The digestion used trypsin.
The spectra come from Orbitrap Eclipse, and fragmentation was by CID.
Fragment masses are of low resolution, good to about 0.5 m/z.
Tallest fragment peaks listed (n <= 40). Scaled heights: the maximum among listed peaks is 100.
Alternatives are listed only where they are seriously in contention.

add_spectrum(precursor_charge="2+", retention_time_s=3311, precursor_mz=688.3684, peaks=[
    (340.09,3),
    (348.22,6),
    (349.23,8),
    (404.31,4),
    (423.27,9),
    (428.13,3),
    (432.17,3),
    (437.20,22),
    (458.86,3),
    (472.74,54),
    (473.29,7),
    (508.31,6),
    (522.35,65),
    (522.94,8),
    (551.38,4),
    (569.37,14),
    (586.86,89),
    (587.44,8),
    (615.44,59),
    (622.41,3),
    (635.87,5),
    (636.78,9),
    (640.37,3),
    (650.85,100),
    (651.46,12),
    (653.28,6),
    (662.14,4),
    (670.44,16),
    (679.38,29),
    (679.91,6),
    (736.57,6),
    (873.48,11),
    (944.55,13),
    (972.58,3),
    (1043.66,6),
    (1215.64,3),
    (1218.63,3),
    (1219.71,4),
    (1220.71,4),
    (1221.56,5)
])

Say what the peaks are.
y5 at 432.17, y7 +HA at 640.37, y8^2 +G at 349.23, y10 +FQ at 972.58, b1 +[+304.2071]-V at 404.31, b2 +F at 551.38, b4 +QG at 736.57, b5 +H at 873.48, b5^2 at 437.20, b6 +A at 944.55, b6^2 at 472.74, b7 +V at 1043.66, b7^2 at 522.35, b8^2 +E at 586.86, b9^2 +G at 615.44, b10^2 +A at 650.85, y7-18 at 622.41, a3 at 651.46

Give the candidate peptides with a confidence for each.
[+304.2071]-VFQGHAVEGAG
Reliability: secure

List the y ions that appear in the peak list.
y5, y7, y8 and y10.

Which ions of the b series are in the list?
b1, b2, b4, b5, b6, b7, b8, b9 and b10.

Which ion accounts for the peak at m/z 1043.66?
The identity of the m/z 1043.66 peak is b7: the first 7 residues (VFQGHAV), charge 1+.

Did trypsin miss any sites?
No missed sites.